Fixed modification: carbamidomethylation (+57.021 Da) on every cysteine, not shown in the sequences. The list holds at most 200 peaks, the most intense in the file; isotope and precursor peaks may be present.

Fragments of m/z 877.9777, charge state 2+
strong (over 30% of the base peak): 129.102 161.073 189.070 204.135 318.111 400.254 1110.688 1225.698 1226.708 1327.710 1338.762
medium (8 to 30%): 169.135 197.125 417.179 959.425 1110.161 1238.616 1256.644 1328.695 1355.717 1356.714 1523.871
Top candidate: GMEVLDTGRPISVPVGK
Reliability: 0.90
Chemical formula: C76H131N21O24S; Precursor error: +0.7 ppm; Matched intensity: 84%; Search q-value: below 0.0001; Species: Streptococcus pneumoniae; Observed mass: 1753.941 Da
Peak annotations: y4 = 400.254 | y2 = 204.135 | a13 = 1327.710 | b3 = 318.111 | y12 = 1225.698 | y13 = 1338.762 | a2 = 161.073 | b2 = 189.070 | y1-H2O = 129.102 | y11 = 1110.688 | y12 iso1 = 1226.708 | b12 = 1256.644 | b13 = 1355.717 | b13 iso1 = 1356.714 | b4 = 417.179 | b12-H2O = 1238.616

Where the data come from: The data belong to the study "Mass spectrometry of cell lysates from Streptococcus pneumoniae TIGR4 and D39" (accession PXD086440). Species listed for the study: Streptococcus pneumoniae TIGR4 and Streptococcus pneumoniae D39. Digestion protease: trypsin. MS used: Q Exactive HF.